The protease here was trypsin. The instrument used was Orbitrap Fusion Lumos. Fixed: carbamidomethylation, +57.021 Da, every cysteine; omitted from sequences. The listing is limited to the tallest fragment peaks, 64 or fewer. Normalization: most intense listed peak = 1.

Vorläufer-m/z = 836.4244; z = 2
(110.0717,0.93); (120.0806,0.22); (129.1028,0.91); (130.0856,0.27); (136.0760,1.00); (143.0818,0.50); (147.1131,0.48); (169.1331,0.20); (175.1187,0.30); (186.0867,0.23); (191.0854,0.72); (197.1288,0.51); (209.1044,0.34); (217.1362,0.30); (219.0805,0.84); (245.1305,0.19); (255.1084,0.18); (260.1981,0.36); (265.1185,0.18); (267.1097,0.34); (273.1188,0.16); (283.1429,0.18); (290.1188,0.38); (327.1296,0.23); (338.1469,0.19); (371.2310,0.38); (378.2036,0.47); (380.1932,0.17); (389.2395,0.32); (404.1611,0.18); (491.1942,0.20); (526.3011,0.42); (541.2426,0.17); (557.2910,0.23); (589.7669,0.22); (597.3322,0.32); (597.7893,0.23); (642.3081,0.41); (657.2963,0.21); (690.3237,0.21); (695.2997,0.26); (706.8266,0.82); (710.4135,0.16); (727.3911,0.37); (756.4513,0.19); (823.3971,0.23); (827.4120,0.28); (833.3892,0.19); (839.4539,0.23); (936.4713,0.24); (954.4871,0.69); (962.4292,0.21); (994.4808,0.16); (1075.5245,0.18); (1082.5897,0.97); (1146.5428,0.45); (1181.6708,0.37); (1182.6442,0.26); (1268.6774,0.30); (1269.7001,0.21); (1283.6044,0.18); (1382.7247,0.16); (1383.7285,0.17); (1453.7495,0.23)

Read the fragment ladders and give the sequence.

The precursor at m/z 836.4244 with charge 2+ has a neutral mass of 1670.834 Da.

y ions: C-terminus first, starting mass water plus a proton (19.018):
y1 147.1131: +128.0953 = K
y2 260.1981: +113.0850 = L/I
y3 389.2395: +129.0414 = E
y4 526.3011: +137.0616 = H
y5 597.3322: +71.0311 = A
y6 710.4135: +113.0813 = L/I
y7 839.4539: +129.0404 = E
y8 954.4871: +115.0332 = D
y9 1082.5897: +128.1026 = K
y10 1181.6708: +99.0811 = V
Beyond the last y ion, up to the whole peptide (MH+): 490.17 = an unresolved gap

b series, read from the N-terminus, beginning at a proton (1.007):
b2 219.0805: +218.0732 = a gap, perhaps A + M(+15.99), or M + S
b3 290.1188: +71.0383 = A
b4 404.1611: +114.0423 = N
b5 491.1942: +87.0331 = S
b ion 833.3892: +342.1950 = a gap, perhaps R + W
b ion 962.4292: +129.0400 = E
b ion 1075.5245: +113.0953 = L/I
b ion 1146.5428: +71.0183 = A
b ion 1283.6044: +137.0616 = H
Gap between the last b ion and the whole peptide (MH+, less water): 370.23 = an unresolved gap

These singly charged ions give only part of the sequence: (218.0732 Da)ANSVKDELAHELK. Mass does not tell L from I, so L stands for either.

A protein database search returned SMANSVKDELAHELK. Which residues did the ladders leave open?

SM weighs 218.073, for the gap of 218.0732.
Total: 1670.830 Da calculated, 1670.834 Da from the precursor.

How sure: near certain
Peak assignments: 110.0717 -> Imm-H; 129.1028 -> y(1)-H2O; 130.0856 -> y(1)-NH3; 147.1131 -> y(1); 186.0867 -> int. AN; 191.0854 -> a(2); 209.1044 -> int. AH; 219.0805 -> b(2); 255.1084 -> int. ANS-H2O; 260.1981 -> y(2); 267.1097 -> int. HE; 273.1188 -> int. ANS; 290.1188 -> b(3); 338.1469 -> int. AHE; 371.2310 -> y(3)-H2O; 380.1932 -> int. HEL; 389.2395 -> y(3); 404.1611 -> b(4); 491.1942 -> b(5); 526.3011 -> y(4); 597.3322 -> y(5); 642.3081 -> b(12)++; 706.8266 -> b(13)++; 710.4135 -> y(6); 727.3911 -> y(13)++; 827.4120 -> parent-H2O++; 833.3892 -> b(8); 839.4539 -> y(7); 936.4713 -> y(8)-H2O; 954.4871 -> y(8); 962.4292 -> b(9); 1075.5245 -> b(10); 1082.5897 -> y(9); 1146.5428 -> b(11); 1181.6708 -> y(10); 1268.6774 -> y(11); 1283.6044 -> b(12); 1382.7247 -> y(12); 1383.7285 -> y(12) M+1; 1453.7495 -> y(13)